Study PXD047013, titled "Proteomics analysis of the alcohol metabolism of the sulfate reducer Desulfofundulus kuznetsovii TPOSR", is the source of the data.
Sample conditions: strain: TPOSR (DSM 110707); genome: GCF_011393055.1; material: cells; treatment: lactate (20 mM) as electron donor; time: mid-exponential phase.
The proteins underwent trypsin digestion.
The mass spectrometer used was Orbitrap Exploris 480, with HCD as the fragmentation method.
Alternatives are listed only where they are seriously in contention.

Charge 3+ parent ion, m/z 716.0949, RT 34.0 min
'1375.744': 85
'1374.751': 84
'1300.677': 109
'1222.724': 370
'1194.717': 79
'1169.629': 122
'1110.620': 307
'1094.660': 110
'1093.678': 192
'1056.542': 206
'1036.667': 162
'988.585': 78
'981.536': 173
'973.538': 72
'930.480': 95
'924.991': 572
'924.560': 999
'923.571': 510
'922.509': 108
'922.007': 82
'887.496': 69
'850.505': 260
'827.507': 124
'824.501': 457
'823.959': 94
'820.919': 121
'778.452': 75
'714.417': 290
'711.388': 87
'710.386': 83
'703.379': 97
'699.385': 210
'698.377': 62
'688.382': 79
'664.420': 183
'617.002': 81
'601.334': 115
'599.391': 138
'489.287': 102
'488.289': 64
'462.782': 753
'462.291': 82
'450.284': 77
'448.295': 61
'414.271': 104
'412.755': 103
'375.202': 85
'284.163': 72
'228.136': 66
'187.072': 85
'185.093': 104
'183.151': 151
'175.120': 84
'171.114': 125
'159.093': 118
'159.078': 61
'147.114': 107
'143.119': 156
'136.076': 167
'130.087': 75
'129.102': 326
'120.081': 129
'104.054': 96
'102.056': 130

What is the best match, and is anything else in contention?
* AVLGRLVDVLGEPIDGKGPIK | high, 99%

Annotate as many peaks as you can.
924.56 is y9 | 462.78 is y9++ | 923.57 is b9 | 824.50 is b8 | 1222.72 is b12 | 129.10 is y1-H2O | 1110.62 is y11 | 714.42 is y7 | 1093.68 is b11 | 1036.67 is b10 | 143.12 is a2 | 599.39 is y6 | 102.06 is E immonium | 171.11 is b2 | 827.51 is y8 | 147.11 is y1 | 414.27 is y4 | 412.76 is b8++ | 187.07 is internal GE | 462.29 is b9++ | 988.59 is y19++ | 130.09 is y1-NH3 | 159.08 is internal GE-CO

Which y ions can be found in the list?
y1, y4, y6, y7, y8, y9, y11 and y19.